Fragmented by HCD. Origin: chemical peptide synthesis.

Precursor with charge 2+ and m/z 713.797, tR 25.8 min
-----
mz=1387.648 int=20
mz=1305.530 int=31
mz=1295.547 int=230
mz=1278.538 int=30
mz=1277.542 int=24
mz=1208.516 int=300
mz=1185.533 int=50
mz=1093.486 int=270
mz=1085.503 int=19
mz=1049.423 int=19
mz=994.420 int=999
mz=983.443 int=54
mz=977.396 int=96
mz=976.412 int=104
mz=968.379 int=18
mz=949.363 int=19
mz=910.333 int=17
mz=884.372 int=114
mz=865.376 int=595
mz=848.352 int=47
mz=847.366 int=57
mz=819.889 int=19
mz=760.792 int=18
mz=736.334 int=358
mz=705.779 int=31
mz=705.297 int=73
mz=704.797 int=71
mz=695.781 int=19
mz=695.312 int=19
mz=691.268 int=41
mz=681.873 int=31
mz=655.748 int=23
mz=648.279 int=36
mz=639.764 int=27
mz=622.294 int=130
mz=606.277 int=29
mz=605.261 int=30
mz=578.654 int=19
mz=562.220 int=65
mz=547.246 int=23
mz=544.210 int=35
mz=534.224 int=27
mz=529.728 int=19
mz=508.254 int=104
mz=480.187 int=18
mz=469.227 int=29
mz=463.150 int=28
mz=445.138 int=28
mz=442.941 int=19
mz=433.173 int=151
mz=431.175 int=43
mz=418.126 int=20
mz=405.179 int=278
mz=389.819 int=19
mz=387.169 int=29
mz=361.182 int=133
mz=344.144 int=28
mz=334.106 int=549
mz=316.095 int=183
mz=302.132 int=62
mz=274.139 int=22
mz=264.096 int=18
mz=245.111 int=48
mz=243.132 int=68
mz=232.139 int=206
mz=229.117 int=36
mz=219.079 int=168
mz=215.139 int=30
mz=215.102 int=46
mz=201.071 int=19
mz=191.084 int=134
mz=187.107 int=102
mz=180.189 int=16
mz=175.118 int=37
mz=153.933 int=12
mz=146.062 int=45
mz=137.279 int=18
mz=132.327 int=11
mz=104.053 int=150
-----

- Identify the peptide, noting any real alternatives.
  {"MSDVEENNFEGR": "near certain, 99%"}

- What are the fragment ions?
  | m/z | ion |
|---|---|
| 104.053 | immonium M |
| 175.118 | y1+ |
| 187.107 | int DV-CO |
| 191.084 | a2+ |
| 201.071 | b2-H2O+ |
| 215.102 | int DV |
| 219.079 | b2+ |
| 229.117 | int VE |
| 232.139 | y2+ |
| 302.132 | int SDV |
| 316.095 | b3-H2O+ |
| 334.106 | b3+ |
| 344.144 | int DVE |
| 361.182 | y3+ |
| 405.179 | a4+ |
| 431.175 | int SDVE |
| 433.173 | b4+ |
| 508.254 | y4+ |
| 534.224 | a5+ |
| 544.210 | b5-H2O+ |
| 547.246 | y9++ |
| 562.220 | b5+ |
| 605.261 | y5-NH3+ |
| 622.294 | y5+ |
| 639.764 | y11-NH3++ |
| 648.279 | y11++ |
| 704.797 | precursor-H2O++ |
| 705.297 | precursor-H2O++ iso1 |
| 736.334 | y6+ |
| 847.366 | y7-H2O+ |
| 848.352 | y7-NH3+ |
| 865.376 | y7+ |
| 976.412 | y8-H2O+ |
| 977.396 | y8-NH3+ |
| 994.420 | y8+ |
| 1093.486 | y9+ |
| 1208.516 | y10+ |
| 1277.542 | y11-H2O+ |
| 1278.538 | y11-H2O+ iso1 |
| 1295.547 | y11+ |

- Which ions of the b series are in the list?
  b2, b3, b4 and b5.

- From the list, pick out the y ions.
  y1, y2, y3, y4, y5, y6, y7, y8, y9, y10 and y11.